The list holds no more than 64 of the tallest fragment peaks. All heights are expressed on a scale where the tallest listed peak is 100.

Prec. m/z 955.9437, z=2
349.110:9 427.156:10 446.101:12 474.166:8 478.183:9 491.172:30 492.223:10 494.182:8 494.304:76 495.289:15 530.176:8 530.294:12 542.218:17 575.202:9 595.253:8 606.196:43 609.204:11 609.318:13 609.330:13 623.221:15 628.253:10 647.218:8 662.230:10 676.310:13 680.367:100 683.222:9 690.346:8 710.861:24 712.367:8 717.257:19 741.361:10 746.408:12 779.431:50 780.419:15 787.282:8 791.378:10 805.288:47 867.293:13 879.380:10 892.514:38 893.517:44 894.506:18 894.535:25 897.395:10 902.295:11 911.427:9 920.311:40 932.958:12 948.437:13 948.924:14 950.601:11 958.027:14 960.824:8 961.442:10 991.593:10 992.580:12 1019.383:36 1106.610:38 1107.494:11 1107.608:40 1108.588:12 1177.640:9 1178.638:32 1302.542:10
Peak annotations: b4 491.172; SYDQ internal 494.182; y4 494.304; b5 606.196; y5 609.330; y6 680.367; y13^2 710.861; y7 779.431; b7-H2O 787.282; b7 805.288; y8 892.514; b8-H2O 902.295; b8 920.311; y9 991.593; b9 1019.383; y10 1106.610; y10 M+1 1107.608; y11 1177.640
Putative peptide: [Gln->pyro-Glu]-QESYDQADVLVADPHLK 99%
PTMs: cyclisation to pyroglutamate on the N-terminus
Molecular formula: C84H127N21O30
Theoretical neutral mass: 1909.9058 Da
Explained intensity: 51%
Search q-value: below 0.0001
Neutral mass: 1909.873 Da

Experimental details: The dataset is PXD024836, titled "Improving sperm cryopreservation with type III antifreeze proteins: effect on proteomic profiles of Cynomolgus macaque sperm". Experimental condition: organism: Macaca fascicularis; material: sperm. The proteins were cleaved with trypsin. Note that the instrument was timsTOF Pro.